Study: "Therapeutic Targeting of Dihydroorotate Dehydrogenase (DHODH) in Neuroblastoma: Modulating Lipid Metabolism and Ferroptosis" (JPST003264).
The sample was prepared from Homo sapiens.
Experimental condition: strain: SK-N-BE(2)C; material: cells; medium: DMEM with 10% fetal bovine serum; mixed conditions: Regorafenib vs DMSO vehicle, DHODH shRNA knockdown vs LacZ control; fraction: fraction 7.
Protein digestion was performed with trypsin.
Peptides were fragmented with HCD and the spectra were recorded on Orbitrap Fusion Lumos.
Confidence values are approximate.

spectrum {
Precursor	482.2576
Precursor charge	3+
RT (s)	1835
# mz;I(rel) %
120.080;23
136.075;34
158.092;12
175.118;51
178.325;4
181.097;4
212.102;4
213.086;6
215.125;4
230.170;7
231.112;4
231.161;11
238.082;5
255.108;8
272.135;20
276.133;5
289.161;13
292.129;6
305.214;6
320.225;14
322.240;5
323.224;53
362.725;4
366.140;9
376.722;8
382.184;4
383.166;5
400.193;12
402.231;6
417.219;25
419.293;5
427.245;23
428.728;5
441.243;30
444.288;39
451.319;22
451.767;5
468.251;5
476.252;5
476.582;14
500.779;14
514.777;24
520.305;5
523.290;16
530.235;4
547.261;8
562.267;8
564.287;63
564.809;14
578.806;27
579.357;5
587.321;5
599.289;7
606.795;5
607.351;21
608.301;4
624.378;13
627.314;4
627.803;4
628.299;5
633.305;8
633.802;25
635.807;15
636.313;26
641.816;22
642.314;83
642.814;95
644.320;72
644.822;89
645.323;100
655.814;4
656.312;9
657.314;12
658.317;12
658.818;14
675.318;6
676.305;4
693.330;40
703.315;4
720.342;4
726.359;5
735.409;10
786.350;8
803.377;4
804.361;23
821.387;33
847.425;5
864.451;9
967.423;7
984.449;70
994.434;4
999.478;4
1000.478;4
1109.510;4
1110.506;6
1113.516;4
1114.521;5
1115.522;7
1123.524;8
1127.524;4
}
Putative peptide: [+304.2071]-RYQEFQNR, confident, 99%
PTMs: a TMTpro tag on the N-terminus
Formula: C57[13C]7H98N18[15N]2O18
Matched intensity: 38%
Backbone bonds with an ion: 7 of 7
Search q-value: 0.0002
Species: Homo sapiens
Observed mass: 1443.751 Da
Residues whose order the peaks leave open: none
Annotated peaks: 175.118 y1; 289.161 y2; 417.219 y3; 564.287 y4; 693.330 y5; 821.387 y6; 984.449 y7; 231.161 b1(2+); 624.378 b2; 376.722 b3(2+); 441.243 b4(2+); 514.777 b5(2+); 578.806 b6(2+); 158.092 y1-NH3; 272.135 y2-NH3; 400.193 y3-NH3; 547.261 y4-NH3; 675.318 y5-H2O; 676.305 y5-NH3; 803.377 y6-H2O; 804.361 y6-NH3; 967.423 y7-NH3; 607.351 b2-NH3; 735.409 b3-NH3; 864.451 b4-NH3; 627.314 b7-NH3(2+); 476.252 prec-H2O(3+); 476.582 prec-NH3(3+); 120.080 imm F; 136.075 imm Y; 305.214 whole tag